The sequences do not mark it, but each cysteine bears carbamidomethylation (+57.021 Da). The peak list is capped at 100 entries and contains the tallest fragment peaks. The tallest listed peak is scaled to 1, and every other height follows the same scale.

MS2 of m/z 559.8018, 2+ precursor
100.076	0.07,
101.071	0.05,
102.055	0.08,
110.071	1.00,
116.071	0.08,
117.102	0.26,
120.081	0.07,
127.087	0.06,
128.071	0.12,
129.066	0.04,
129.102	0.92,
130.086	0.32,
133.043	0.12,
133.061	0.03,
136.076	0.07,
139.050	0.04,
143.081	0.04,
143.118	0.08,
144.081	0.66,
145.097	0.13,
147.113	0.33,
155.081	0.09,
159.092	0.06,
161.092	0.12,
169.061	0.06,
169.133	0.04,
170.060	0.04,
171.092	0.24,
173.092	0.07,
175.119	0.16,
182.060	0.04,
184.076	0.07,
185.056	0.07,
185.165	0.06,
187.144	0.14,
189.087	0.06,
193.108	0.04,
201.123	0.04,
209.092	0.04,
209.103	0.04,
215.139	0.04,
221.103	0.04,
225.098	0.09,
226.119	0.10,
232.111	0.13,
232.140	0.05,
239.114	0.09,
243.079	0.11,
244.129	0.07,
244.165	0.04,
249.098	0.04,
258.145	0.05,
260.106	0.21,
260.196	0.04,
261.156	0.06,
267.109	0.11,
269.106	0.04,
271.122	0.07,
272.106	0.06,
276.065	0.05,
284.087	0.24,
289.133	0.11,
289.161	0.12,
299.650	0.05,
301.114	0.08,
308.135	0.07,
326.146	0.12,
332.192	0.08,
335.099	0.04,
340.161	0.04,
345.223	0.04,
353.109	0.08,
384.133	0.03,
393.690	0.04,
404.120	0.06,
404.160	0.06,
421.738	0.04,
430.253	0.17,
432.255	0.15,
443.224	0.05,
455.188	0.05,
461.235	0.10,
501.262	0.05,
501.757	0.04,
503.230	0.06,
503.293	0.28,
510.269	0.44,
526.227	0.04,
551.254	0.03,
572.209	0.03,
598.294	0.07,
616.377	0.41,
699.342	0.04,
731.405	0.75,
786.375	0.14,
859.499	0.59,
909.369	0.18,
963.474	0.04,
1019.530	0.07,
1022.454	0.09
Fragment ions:
y7: 731.405
y8: 859.499
y9++: 510.269
y6: 616.377
y5: 503.293
b2: 260.106
y8++: 430.253
y1: 175.119
y4: 432.255
a2: 232.111
imm(C(cam)): 133.043
y9: 1019.530
b4: 503.230
int(CKD): 404.160
int(SLG): 258.145
y9-H2O++: 501.262
y2: 232.140
y3: 345.223
y9-NH3++: 501.757
y8-NH3++: 421.738
Peptide candidates:
#1 VCKDLASLGR - 99%
Modifications: only the fixed ones | Elemental formula: C46H83N15O15S | Error: -2.1 ppm | Share of listed intensity explained: 30% | Precursor neutral mass: 1117.589 Da | Order not fixed by the main ion series: none

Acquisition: Species listed for the study: Homo sapiens and Mycobacterium tuberculosis H37Rv. Experimental condition: material: exhaled breath condensate; extract: total protein, trypsin digest. Protease for the digest: trypsin. The instrument used was Q Exactive HF-X.